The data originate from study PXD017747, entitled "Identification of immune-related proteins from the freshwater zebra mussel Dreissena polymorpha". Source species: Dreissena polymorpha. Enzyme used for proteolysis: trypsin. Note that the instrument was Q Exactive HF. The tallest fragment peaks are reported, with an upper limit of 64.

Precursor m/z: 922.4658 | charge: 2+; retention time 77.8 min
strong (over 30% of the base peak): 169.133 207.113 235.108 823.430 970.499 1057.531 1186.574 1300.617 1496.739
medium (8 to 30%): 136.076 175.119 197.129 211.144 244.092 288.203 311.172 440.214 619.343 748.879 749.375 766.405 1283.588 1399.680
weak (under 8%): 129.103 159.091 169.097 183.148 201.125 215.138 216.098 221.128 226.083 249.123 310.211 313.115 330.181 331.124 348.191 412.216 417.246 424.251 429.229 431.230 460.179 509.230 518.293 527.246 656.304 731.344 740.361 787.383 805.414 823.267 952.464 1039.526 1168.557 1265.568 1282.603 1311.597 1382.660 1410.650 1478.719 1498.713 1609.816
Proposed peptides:
1. AYLPVNESFGFTTELR [confident, 99%]
PTMs: none | Precursor error: +1.0 ppm | Intensity explained: 95% | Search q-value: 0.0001 | Taxon: Dreissena polymorpha
Annotation:
1496.74	y13
1300.62	y11
1057.53	y9
235.11	b2
207.11	a2
169.13	int PV-CO
823.43	y7
970.50	y8
1186.57	y10
197.13	int PV
136.08	imm Y
311.17	int PVN
440.21	int PVNE
288.20	y2
1399.68	y12
175.12	y1
619.34	y5
749.38	y13(2+)+i
748.88	y13(2+)
1283.59	y11-NH3
244.09	int NE
766.41	y6
211.14	int LP
518.29	y4
527.25	int PVNES
1168.56	y10-H2O
805.41	y14(2+)
1410.65	b13-NH3
740.36	y13-NH3(2+)
348.19	b3
1282.60	y11-H2O
310.21	int LPV
1478.72	y13-H2O
331.12	int NES
417.25	y3
313.12	int NES-H2O
1609.82	y14
183.15	int LP-CO
249.12	int FT
226.08	int NE-H2O
1039.53	y9-H2O
216.10	int NE-CO
1382.66	y12-NH3
221.13	int FT-CO
330.18	b3-H2O